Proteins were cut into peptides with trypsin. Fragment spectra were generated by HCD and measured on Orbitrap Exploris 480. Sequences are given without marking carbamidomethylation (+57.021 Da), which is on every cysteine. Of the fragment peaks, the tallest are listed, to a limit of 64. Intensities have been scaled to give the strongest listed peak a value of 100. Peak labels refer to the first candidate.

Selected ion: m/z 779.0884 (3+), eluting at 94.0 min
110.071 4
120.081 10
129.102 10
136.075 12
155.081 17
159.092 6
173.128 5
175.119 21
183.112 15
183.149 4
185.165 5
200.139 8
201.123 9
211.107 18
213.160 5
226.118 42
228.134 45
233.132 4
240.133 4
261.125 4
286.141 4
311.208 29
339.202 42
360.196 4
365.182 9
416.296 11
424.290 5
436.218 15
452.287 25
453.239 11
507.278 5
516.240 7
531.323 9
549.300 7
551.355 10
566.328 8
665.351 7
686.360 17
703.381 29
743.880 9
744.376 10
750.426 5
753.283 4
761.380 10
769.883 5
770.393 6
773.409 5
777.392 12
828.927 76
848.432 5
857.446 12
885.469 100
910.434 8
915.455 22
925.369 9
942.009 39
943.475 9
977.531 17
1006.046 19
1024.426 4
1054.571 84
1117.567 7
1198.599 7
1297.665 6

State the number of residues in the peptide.
Its length is 22 residues.

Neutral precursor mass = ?
Computed: 2334.243 Da. Method: (m/z − 1.00728) × 3.

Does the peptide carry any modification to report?
The answer is no.

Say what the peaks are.
155.081 internal PG, 175.119 y1, 185.165 internal IV-CO, 200.139 a2, 211.107 b2-NH3, 213.160 internal IV, 226.118 internal PGA, 228.134 b2, 286.141 internal VAD, 339.202 internal PGAI, 365.182 b4-NH3, 416.296 y3, 436.218 b5-NH3, 452.287 internal PGAII, 507.278 y9++, 531.323 y4, 549.300 b6-NH3, 551.355 internal PGAIIV, 566.328 b6, 686.360 y12++, 703.381 y6, 743.880 y13++, 744.376 y13++ M+1, 770.393 y14-H2O++, 773.409 prec-NH3+++, 828.927 y15++, 857.446 y8, 885.469 y16++, 942.009 y17++, 977.531 y18++, 1006.046 y19++, 1054.571 y20++

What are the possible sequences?
LNPGAIIVADNMLRPGGDDLKR, 0.99

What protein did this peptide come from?
Methyltransferase (RL2915, Q1MF69, Rhizobium johnstonii), residues 190 to 211; the same sequence is also encoded elsewhere (other genes: 8).

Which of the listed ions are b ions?
b2 and b6.

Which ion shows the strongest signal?
m/z 885.469 is y16++: the last 16 residues (IVADNMLRPGGDDLKR), charge 2+.

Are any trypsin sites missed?
The enzyme failed to cut after K21, giving a count of 1.